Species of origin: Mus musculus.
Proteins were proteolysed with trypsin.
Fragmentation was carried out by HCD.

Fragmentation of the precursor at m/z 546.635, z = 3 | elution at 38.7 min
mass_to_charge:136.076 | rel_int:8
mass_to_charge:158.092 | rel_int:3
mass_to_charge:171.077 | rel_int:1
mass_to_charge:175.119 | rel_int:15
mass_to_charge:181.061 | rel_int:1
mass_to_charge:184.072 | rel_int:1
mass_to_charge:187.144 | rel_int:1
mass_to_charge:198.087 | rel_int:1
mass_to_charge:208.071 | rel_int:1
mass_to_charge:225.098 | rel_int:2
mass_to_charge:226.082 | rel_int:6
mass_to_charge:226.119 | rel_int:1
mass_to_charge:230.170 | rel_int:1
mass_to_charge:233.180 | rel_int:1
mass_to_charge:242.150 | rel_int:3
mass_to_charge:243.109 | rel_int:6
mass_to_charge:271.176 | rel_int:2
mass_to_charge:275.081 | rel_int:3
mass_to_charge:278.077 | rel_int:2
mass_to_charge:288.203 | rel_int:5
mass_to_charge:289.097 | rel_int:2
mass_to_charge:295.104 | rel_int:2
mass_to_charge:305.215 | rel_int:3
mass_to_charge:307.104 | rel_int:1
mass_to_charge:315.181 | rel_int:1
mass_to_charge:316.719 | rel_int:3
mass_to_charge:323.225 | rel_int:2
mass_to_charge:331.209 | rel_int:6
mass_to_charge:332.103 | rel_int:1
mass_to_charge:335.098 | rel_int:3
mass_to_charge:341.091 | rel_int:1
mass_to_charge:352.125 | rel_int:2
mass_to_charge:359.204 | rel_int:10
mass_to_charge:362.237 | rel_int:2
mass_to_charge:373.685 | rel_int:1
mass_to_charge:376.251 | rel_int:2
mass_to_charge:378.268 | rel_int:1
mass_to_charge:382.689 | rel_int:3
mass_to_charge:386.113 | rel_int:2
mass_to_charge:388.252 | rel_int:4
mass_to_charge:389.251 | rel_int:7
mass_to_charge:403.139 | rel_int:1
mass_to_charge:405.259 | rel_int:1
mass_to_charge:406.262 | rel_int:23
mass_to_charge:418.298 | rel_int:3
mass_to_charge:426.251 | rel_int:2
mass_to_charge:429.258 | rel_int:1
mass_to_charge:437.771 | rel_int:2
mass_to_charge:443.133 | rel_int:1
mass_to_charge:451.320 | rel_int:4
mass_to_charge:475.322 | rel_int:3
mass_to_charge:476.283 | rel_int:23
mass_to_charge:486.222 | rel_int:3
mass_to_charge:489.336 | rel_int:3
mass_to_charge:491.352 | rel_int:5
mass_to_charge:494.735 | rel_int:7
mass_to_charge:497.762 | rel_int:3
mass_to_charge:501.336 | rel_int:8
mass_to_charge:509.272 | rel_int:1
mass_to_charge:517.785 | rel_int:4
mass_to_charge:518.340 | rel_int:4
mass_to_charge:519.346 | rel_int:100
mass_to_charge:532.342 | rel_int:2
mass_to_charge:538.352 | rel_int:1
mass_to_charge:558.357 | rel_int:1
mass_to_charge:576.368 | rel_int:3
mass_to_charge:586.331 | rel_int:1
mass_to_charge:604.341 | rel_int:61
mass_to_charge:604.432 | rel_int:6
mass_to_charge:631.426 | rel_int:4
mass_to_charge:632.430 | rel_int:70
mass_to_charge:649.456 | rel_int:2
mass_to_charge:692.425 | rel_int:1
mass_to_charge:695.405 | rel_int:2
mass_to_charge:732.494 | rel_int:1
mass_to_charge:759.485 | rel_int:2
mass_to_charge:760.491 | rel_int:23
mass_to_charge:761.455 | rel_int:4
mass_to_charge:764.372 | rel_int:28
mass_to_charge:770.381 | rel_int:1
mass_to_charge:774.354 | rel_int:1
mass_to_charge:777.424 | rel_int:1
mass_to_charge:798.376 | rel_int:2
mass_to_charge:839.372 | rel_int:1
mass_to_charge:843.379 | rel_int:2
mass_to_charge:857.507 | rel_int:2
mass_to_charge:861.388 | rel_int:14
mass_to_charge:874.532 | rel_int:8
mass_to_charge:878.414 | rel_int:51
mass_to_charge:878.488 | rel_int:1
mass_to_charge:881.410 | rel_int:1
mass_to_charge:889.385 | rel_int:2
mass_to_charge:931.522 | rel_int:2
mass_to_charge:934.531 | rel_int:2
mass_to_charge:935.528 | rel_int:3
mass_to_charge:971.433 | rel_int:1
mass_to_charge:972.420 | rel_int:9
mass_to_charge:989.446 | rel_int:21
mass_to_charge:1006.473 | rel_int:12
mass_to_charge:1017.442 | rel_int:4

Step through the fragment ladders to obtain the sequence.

From precursor m/z 546.635 and charge 3+, the neutral mass comes to 1636.883 Da.

y ions read from the C-terminal end; the starting point is water plus a proton (19.018):
y1 175.119: +156.101 = R
y2 288.203: +113.084 = L/I
y3 389.251: +101.048 = T
y4 476.283: +87.032 = S
y 604.341: +128.058 = maybe Q, or A + G; order not shown
y 764.372: +160.031 = C(+57.02)
y 878.414: +114.042 = N
y 1006.473: +128.059 = Q
Remainder from the last y ion to MH+: 631.42 = a gap, not read here

b series, read from the N-terminus, beginning at a proton (1.007):
b1 406.262: +405.255 = T with the terminal +304.21
b2 519.346: +113.084 = L/I
b3 632.430: +113.084 = L/I
b4 760.491: +128.061 = Q
b5 874.532: +114.041 = N

Reading, N- to C-terminus: (tmtpro)-TLLQNC(cam)[gap 128.058]STLR (unresolved stretches are given as masses). I and L are not distinguished.

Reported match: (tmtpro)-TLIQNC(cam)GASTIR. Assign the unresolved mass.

GA weighs 128.059, for the gap of 128.058.
Its calculated mass is 1636.889 Da, and the precursor gives 1636.883.

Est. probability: 99%
Fragment ions: {"y1-NH3": 158.092, "y1": 175.119, "int. IQ": 242.150, "int. QN": 243.109, "y2-NH3": 271.176, "int. NC(cam)": 275.081, "y2": 288.203, "int. C(cam)GA": 289.097, "intact tag": 305.215, "int. NC(cam)G": 332.103, "y7-H2O^2": 373.685, "a1": 378.268, "y7^2": 382.689, "y3": 389.251, "int. QNC(cam)": 403.139, "b1": 406.262, "y4": 476.283, "a2": 491.352, "y9-H2O^2": 494.735, "b2-H2O": 501.336, "b2": 519.346, "y6-H2O": 586.331, "y6": 604.341, "a3": 604.432, "b3": 632.430, "a4": 732.494, "b4": 760.491, "y7": 764.372, "b5-NH3": 857.507, "y8-NH3": 861.388, "b5": 874.532, "y8": 878.414, "y9-NH3": 989.446, "y9": 1006.473}